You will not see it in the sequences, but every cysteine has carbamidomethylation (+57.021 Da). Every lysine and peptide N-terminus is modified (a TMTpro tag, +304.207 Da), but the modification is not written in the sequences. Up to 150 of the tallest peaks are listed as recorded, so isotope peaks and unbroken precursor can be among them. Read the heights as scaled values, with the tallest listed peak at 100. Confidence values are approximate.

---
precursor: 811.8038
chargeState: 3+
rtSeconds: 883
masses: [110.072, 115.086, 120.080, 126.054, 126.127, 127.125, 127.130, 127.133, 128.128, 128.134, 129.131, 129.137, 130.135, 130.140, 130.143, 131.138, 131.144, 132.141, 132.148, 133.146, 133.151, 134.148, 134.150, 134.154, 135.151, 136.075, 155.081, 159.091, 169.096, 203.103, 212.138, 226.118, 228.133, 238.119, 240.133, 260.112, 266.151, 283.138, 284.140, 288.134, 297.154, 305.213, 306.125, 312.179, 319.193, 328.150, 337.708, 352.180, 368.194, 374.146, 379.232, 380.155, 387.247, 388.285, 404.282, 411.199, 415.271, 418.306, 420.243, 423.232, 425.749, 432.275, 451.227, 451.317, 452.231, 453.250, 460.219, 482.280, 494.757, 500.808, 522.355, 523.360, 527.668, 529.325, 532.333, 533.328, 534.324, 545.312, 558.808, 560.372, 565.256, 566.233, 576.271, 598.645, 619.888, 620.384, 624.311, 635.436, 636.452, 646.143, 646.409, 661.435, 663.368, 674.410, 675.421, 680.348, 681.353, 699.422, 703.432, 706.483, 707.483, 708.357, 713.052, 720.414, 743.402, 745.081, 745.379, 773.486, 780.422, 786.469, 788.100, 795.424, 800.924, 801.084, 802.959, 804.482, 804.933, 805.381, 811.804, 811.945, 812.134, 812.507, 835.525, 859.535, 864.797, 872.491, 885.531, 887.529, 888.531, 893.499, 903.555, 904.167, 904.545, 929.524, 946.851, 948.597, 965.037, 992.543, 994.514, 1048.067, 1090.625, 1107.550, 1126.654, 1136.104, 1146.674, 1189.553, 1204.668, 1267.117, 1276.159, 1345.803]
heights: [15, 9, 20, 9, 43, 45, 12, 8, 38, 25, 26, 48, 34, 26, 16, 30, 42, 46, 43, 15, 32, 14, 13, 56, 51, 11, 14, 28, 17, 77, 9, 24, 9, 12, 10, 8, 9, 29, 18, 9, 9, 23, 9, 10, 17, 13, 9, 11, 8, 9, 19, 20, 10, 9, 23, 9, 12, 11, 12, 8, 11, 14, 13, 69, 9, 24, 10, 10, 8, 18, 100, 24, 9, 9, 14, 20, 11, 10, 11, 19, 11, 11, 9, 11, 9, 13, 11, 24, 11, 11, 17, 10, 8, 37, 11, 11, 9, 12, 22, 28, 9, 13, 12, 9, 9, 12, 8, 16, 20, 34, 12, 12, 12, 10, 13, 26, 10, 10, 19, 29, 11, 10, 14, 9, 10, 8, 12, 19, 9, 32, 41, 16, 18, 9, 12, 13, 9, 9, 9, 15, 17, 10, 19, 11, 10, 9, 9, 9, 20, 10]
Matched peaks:
126.127 reporter ion
127.125 reporter ion
127.130 reporter ion
127.133 reporter ion
128.128 reporter ion
128.134 reporter ion
129.131 reporter ion
129.137 reporter ion
130.135 reporter ion
130.140 reporter ion
130.143 reporter ion
131.138 reporter ion
131.144 reporter ion
132.141 reporter ion
132.148 reporter ion
133.146 reporter ion
133.151 reporter ion
134.148 reporter ion
134.150 reporter ion
134.154 reporter ion
135.151 reporter ion
159.091 imm(W)
226.118 int. GPA
283.138 int. PAN
305.213 cleaved tag
420.243 b1
451.317 y1
522.355 y2
523.360 y2 iso1
533.328 b2
635.436 y3
646.409 b3
703.432 b4
706.483 y4
707.483 y4 iso1
786.469 b5-H2O
804.482 b5
811.804 precursor+++
812.134 precursor+++ iso1
835.525 y5
885.531 b6-H2O
903.555 b6
948.597 y6
Best match: DLLGTVWGGPANLEAIAK, very strong, 99%
Modifications: only the fixed ones | Calculated monoisotopic mass: 2432.3924 Da | Precursor mass error: -1.2 ppm | Explained intensity: 48% | Bonds covered: 12 of 17 | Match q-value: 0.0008 | Protein's organism: Homo sapiens

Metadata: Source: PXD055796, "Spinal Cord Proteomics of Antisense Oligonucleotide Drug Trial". This sample is of Homo sapiens origin. The proteins had been digested by trypsin. Peptides were fragmented with HCD and the spectra were recorded on Orbitrap Astral.